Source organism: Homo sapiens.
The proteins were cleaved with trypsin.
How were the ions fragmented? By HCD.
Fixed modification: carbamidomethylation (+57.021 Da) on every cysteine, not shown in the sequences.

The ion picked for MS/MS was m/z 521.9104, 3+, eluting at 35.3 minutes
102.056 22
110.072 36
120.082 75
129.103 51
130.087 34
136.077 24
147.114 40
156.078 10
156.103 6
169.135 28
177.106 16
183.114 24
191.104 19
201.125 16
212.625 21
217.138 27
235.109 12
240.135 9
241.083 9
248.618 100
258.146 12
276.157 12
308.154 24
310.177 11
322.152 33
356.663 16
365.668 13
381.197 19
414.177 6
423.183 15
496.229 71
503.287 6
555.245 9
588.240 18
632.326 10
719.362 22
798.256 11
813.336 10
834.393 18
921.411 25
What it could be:
1) RSHDFSN[Deamidated]SENLEK (prob. 99%)
Elemental formula: C64H98N20O26; Mass error: +8.5 ppm; Bond coverage: 10 of 12; Measured neutral mass: 1562.709 Da
Marked peaks: 147.11 y1 +K, 276.16 y2 +E, 503.29 y4 +NL, 632.33 y5 +E, 719.36 y6 +S, 834.39 y7 +N[Deamidated], 921.41 y8 +S, 381.20 b3 +RSH, 191.10 b3++, 496.23 b4 +D, 248.62 b4++, 322.15 b5++ +F, 365.67 b6++ +S, 423.18 b7++ +N[Deamidated], 588.24 b10++ +SEN, 129.10 y1-H2O, 130.09 y1-NH3, 258.15 y2-H2O, 308.15 y5-NH3++, 356.66 b6-H2O++, 414.18 b7-H2O++, 235.11 internal-FS, 102.06 E immonium, 110.07 H immonium, 120.08 F immonium